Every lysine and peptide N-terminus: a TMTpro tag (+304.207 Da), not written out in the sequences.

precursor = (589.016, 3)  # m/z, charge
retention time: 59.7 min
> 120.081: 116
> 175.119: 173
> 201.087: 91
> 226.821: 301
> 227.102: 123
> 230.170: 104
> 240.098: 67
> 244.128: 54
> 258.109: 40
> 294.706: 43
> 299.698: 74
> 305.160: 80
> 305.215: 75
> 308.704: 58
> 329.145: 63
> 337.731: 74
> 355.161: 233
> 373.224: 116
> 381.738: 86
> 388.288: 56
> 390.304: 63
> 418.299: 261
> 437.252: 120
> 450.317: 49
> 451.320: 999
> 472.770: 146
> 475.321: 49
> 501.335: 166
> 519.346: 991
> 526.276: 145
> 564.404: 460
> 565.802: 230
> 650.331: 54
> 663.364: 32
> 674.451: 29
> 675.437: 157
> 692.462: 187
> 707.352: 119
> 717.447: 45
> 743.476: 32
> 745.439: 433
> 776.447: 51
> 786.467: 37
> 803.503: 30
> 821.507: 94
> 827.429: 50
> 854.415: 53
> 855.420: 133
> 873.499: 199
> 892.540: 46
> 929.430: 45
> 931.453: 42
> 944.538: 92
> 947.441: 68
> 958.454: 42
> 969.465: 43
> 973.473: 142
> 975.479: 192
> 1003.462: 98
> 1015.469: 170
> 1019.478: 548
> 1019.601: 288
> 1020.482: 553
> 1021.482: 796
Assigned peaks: tag ion (305.22) | int(EQA) (329.15) | int(PEQ) (355.16) | a1 (390.30) | b1 (418.30) | y1 (451.32) | b2-H2O (501.34) | b2 (519.35) | y2 (564.40) | y3-H2O (674.45) | y3-NH3 (675.44) | y3 (692.46) | a4 (717.45) | b4 (745.44) | y4 (821.51) | b5 (873.50) | y5 (892.54) | b6 (944.54)
Call: LTPEQAEQIK - 0.99
Backbone bonds with an ion: 8 of 9; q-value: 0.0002

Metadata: Digestion was done with trypsin. MS instrument: Orbitrap Fusion Lumos.